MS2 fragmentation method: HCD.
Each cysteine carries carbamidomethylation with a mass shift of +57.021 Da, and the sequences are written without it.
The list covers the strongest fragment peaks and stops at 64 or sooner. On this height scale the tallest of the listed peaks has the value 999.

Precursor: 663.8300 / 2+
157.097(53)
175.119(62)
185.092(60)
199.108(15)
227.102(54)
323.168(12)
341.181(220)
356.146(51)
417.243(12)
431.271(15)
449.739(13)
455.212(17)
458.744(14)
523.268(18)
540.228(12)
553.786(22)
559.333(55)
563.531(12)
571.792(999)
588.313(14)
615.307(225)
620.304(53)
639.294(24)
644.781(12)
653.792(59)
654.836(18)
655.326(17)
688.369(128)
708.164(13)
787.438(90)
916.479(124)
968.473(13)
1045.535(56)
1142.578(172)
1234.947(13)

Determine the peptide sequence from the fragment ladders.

Precursor at m/z 663.8300 and 2+, hence neutral mass 1325.645 Da.

Start at 19.018 (water plus a proton) and follow the y series from the C-terminus:
y1 175.119: +156.101 = R
y3 431.271: +256.152 = a gap that could be K + Q
y4 559.333: +128.062 = Q
y5 688.369: +129.036 = E
y6 787.438: +99.069 = V
y7 916.479: +129.041 = E
y8 1045.535: +129.056 = E
y9 1142.578: +97.043 = P
Subtracting the last y ion from MH+: 184.07 = a gap that could be P + S

b series read N-terminus first; origin at a proton (1.007):
b2 185.092: +184.085 = a gap that could be P + S
b(n) 540.228: +355.136 = an open gap
b(n) 639.294: +99.066 = V

The steps fix [184.085 Da]PEEVEQ[256.152 Da]R, where a mass stands for residues that they leave open.

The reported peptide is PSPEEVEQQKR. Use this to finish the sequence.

184.085: PS, 184.085 by calculation
256.152: QK, 256.154 by calculation
The whole peptide comes to 1325.658 Da, against 1325.645 measured.

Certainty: 0.90
Interpreted peaks:
m/z 571.792: y9²⁺
m/z 615.307: y10²⁺
m/z 1142.578: y9
m/z 688.369: y5
m/z 916.479: y7
m/z 787.438: y6
m/z 175.119: y1
m/z 185.092: b2
m/z 1045.535: y8
m/z 559.333: y4
m/z 227.102: int PE
m/z 157.097: a2
m/z 356.146: int PEE
m/z 639.294: b6
m/z 654.836: prec-H2O²⁺
m/z 523.268: y8²⁺
m/z 455.212: int PEEV
m/z 655.326: prec-NH3²⁺
m/z 431.271: y3
m/z 199.108: int PE-CO
m/z 458.744: y7²⁺
m/z 449.739: y7-H2O²⁺
m/z 540.228: b5